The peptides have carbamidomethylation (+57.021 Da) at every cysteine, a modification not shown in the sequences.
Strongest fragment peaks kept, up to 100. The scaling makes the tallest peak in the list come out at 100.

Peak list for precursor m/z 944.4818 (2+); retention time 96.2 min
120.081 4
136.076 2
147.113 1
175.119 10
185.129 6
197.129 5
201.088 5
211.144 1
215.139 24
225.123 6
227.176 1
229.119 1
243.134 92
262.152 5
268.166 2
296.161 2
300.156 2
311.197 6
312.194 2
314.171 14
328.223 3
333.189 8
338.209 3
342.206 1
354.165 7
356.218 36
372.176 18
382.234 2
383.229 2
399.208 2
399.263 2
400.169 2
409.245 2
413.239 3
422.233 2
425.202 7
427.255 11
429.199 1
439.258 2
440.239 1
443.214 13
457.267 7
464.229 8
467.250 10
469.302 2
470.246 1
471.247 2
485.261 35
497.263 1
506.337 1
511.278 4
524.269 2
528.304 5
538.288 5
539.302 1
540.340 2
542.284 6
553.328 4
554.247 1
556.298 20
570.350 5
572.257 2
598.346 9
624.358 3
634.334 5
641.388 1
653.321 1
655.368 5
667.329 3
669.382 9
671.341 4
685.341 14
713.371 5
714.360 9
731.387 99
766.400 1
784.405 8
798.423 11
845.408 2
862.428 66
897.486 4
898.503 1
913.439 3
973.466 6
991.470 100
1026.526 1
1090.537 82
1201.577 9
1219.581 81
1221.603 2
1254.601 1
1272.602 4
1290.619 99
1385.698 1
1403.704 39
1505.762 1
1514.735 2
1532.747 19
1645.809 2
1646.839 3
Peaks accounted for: 175.119 is y1; 185.129 is int. LA; 201.088 is int. AE; 215.139 is a2; 225.123 is b2-H2O; 229.119 is int. EV; 243.134 is b2; 262.152 is y2; 268.166 is int. PGL; 296.161 is int. ELA-H2O; 300.156 is int. AEV; 314.171 is int. ELA; 328.223 is a3; 333.189 is y3; 338.209 is b3-H2O; 354.165 is int. EIE-H2O; 356.218 is b3; 372.176 is int. EIE; 399.208 is int. MPGL; 413.239 is int. LAEV; 427.255 is int. IELA; 429.199 is int. AEVE; 443.214 is int. ELAE; 457.267 is a4; 464.229 is y4; 467.250 is b4-H2O; 470.246 is int. PGLMA; 485.261 is b4; 570.350 is a5; 598.346 is b5; 634.334 is y6; 641.388 is a6; 669.382 is b6; 713.371 is y7-H2O; 714.360 is y7-NH3; 731.387 is y7; 798.423 is b7; 845.408 is y8-NH3; 862.428 is y8; 897.486 is b8; 973.466 is y9-H2O; 991.470 is y9; 1090.537 is y10; 1201.577 is y11-H2O; 1219.581 is y11; 1272.602 is y12-H2O; 1290.619 is y12; 1385.698 is y13-H2O; 1403.704 is y13; 1514.735 is y14-H2O; 1532.747 is y14
Best candidate: LEIELAEVEMPGLMASR (0.99)
Chemical formula: C81H138N20O27S2 | Calculated monoisotopic mass: 1886.9482 Da | Mass error: +0.5 ppm | Share of listed intensity explained: 87% | Order not fixed by the main ion series: L1-E2, G12-L13

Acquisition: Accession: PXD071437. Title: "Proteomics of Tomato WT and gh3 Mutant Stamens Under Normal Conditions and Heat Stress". Sample species: Solanum lycopersicum. Sample details: strain: Micro-Tom; material: stamens from 10 mm floral buds. The digest was prepared with trypsin. These spectra were measured on Q Exactive.